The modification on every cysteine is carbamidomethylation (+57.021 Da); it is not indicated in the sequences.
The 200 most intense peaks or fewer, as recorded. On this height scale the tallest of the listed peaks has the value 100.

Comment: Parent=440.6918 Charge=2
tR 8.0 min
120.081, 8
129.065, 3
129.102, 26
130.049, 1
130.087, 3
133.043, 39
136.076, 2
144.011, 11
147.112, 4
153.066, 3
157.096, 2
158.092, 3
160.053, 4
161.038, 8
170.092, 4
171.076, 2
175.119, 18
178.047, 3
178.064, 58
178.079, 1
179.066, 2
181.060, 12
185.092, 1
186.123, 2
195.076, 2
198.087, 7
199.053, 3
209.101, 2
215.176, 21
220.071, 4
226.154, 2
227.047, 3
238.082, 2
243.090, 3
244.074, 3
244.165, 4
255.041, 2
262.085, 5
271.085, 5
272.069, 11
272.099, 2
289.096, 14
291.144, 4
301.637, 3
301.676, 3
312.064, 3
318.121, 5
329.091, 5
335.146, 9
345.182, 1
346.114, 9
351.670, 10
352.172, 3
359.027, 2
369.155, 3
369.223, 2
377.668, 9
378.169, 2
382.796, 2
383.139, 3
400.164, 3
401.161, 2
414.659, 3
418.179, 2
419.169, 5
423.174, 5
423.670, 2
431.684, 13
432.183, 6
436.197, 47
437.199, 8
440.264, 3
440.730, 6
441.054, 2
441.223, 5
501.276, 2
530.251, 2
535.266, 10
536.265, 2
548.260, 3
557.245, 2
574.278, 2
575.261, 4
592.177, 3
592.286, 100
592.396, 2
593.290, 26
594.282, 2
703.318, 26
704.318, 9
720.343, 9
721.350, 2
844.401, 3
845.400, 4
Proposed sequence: CQGVTCR
Assignment confidence: confident, 99%
Mass error: -0.1 ppm; Matched intensity: 61%; Backbone bonds with an ion: 6 of 6; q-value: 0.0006; Protein's organism: Mus musculus; Cleavage: one end was not made by the enzyme
Fragment matches:
129.102: int GV-CO
133.043: a1
157.096: int GV
158.092: y1-NH3
175.119: y1
244.074: int TC-H2O
262.085: int TC
271.085: b2-H2O
272.069: b2-NH3
289.096: b2
318.121: a3
329.091: b3-NH3
335.146: y2
346.114: b3
351.670: y6-H2O++
352.172: y6-H2O++ 13C
419.169: y3-NH3
431.684: p-H2O++
432.183: p-H2O++ 13C
436.197: y3
437.199: y3 13C
535.266: y4
536.265: y4 13C
574.278: y5-H2O
575.261: y5-NH3
592.286: y5
593.290: y5 13C
703.318: y6-NH3
704.318: y6-NH3 13C
720.343: y6
721.350: y6 13C

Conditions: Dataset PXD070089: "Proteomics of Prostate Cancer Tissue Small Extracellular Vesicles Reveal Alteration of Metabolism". Source species: Mus musculus. sEVs isolated by ultracentrifugation with an iodixanol cushion; urea lysis, reduction and alkylation, acetone precipitation, trypsin digestion, C18 desalting; label-free LC-MS/MS on a Q Exactive HF. Sample details: material: prostate tissue small extracellular vesicles; extract: ultracentrifugation with iodixanol density cushion. Cleavage enzyme: trypsin. Precursors were fragmented using HCD; instrument: Q Exactive HF.